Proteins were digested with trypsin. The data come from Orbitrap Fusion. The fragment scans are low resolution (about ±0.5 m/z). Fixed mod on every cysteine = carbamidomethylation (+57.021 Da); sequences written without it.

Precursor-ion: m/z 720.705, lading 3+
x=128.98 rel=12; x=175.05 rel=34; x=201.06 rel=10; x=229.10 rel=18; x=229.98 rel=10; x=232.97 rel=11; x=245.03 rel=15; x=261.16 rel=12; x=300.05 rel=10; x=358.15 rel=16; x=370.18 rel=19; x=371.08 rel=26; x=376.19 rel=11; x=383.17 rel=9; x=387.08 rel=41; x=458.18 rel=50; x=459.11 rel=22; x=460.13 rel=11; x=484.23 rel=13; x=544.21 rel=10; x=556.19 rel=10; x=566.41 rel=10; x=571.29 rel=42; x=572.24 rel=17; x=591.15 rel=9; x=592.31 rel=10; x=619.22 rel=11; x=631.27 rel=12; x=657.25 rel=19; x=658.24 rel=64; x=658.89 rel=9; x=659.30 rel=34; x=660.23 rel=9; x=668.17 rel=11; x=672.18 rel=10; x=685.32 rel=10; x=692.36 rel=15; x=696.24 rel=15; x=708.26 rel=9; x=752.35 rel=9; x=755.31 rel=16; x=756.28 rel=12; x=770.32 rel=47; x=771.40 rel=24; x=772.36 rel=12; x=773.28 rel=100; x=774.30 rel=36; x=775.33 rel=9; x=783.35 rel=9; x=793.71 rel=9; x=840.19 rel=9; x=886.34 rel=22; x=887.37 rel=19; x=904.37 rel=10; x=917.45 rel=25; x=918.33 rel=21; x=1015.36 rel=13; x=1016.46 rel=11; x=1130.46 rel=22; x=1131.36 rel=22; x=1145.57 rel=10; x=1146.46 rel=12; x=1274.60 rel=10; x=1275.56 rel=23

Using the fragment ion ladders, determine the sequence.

The precursor has m/z 720.705 and charge 3+, which gives a neutral mass of 2159.093 Da.

y ions: C-terminus first, starting mass water plus a proton (19.018):
y1 175.05: +156.03 = R
y3 387.08: +212.03 = tentatively D + P, or L/I + V, order unknown
y4 458.18: +71.10 = A
y5 571.29: +113.11 = L/I
y6 658.24: +86.95 = S
y7 773.28: +115.04 = D
y8 886.34: +113.06 = L/I
y9 1015.36: +129.02 = E
y10 1130.46: +115.10 = D
Subtracting the last y ion from MH+: 1029.64 = residues not identified by this step

b ions read from the N-terminal end; the starting point is a proton (1.007):
b? 544.21: +543.20 = residues not identified by this step
b? 657.25: +113.04 = L/I
b? 770.32: +113.07 = L/I
b? 917.45: +147.13 = F
b? 1145.57: +228.12 = tentatively D + L/I, or E + V, or M + P, or N + N, order unknown
b? 1274.60: +129.03 = E

Given the precursor mass, the b ion at 917.45 and the y ion at 1130.46 break bonds that are 113.20 apart: L/I

What the steps support is [543.20]LLFLDELDSLA[212.03]R; they leave the rest open. I and L are not distinguished.

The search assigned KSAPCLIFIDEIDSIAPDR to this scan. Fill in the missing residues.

The gap of 543.20 is KSAPC[Carbamidomethyl], calculated 543.248.
The gap of 212.03 is PD, calculated 212.080.
Total: 2159.093 Da calculated, 2159.093 Da from the precursor.

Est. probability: 99%
Explained peaks:
y1+	175.05
y3+	387.08
y4+	458.18
b5+	544.21
y5+	571.29
y5+ M+1	572.24
b6+	657.25
y6+	658.24
b12-H2O++	685.32
y12++	696.24
y7-H2O+	755.31
b7+	770.32
b7+ M+1	771.40
y7+	773.28
y7+ M+1	774.30
y8+	886.34
b8+	917.45
y9+	1015.36
y10+	1130.46
b10+	1145.57
b11+	1274.60